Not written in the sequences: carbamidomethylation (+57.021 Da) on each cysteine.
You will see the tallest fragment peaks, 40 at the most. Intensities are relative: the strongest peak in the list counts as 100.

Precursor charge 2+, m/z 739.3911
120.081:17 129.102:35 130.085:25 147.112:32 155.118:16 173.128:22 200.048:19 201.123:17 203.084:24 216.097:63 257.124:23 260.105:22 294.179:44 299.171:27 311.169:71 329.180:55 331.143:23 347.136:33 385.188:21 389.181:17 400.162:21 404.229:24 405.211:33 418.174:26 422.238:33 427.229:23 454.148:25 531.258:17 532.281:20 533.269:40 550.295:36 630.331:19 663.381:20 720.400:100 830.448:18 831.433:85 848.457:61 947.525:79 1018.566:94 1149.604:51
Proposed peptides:
- LSQMAVQGLQQFK: 99%
Modified residues: none
Elemental formula: C65H108N18O19S
Calculated mass: 1476.7759 Da
Intensity explained: 89%
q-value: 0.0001
Precursor neutral mass: 1476.768 Da
Stretches of unproven order: L1-S2
Peaks accounted for:
- y1, 147.112
- y2, 294.179
- y3, 422.238
- y4, 550.295
- y5, 663.381
- y6, 720.400
- y7, 848.457
- y8, 947.525
- y9, 1018.566
- y10, 1149.604
- b2, 201.123
- b3, 329.180
- b5, 531.258
- b6, 630.331
- y1-H2O, 129.102
- y1-NH3, 130.085
- y3-H2O, 404.229
- y3-NH3, 405.211
- y4-NH3, 533.269
- y7-NH3, 831.433
- b3-H2O, 311.169
- a2, 173.128
- int. MA, 203.084
- int. SQ, 216.097
- int. QQ, 257.124
- int. QM, 260.105
- int. AVQ, 299.171
- int. QMA, 331.143
- int. SQM, 347.136
- int. SQMA, 418.174
- int. QGLQ, 427.229
- imm(F), 120.081

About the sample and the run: The sample originates from Mus musculus. Sample details: material: male germ cells; fraction: fraction 5. Protease for the digest: trypsin. Tandem mass spectra were obtained on Q Exactive HF by means of HCD fragmentation.